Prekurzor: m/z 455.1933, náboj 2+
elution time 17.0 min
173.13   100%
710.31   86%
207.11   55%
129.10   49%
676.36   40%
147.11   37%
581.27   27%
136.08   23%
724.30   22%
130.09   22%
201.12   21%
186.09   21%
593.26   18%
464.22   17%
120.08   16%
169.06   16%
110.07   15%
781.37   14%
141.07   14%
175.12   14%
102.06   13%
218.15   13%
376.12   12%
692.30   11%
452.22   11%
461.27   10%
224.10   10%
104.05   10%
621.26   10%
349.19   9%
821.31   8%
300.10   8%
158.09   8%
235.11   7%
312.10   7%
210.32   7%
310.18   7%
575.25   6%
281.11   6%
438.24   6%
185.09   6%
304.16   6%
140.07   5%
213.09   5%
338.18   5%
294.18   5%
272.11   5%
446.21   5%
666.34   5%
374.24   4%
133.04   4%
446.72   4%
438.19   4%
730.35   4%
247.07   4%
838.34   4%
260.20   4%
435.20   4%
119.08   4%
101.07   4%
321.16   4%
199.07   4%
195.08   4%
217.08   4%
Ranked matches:
  ANMEDMAK (prob. 99%)
Monoisotopic mass: 908.3732 Da; Share of listed intensity explained: 35%; Backbone bonds with an ion: 7 of 7; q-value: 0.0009; Source protein: Poly [ADP-ribose] polymerase (LOC116301314, A0A6P8IH89); Residues: 722-729; Neutral mass: 908.372 Da
Interpreted peaks:
| m/z | ion |
|---|---|
| 129.10 | y1-H2O |
| 147.11 | y1 |
| 724.30 | y6 |
| 130.09 | y1-NH3 |
| 201.12 | y2-NH3 |
| 186.09 | b2 |
| 593.26 | y5 |
| 464.22 | y4 |
| 169.06 | b2-NH3 |
| 102.06 | imm E |
| 218.15 | y2 |
| 376.12 | internal MED |
| 104.05 | imm M |
| 349.19 | y3 |
| 821.31 | y7-NH3 |
| 300.10 | b3-NH3 |
| 158.09 | a2 |
| 575.25 | y5-H2O |
| 446.21 | y4-H2O |
| 838.34 | y7 |

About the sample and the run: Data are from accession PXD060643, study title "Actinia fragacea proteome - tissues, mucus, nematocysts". Sampled organism(s): Actinia fragacea. Sample details: material: nematocysts; extract: SDT buffer protein extract, trypsin digest. Proteins were subjected to digestion with trypsin. Instrument used: Q Exactive HF.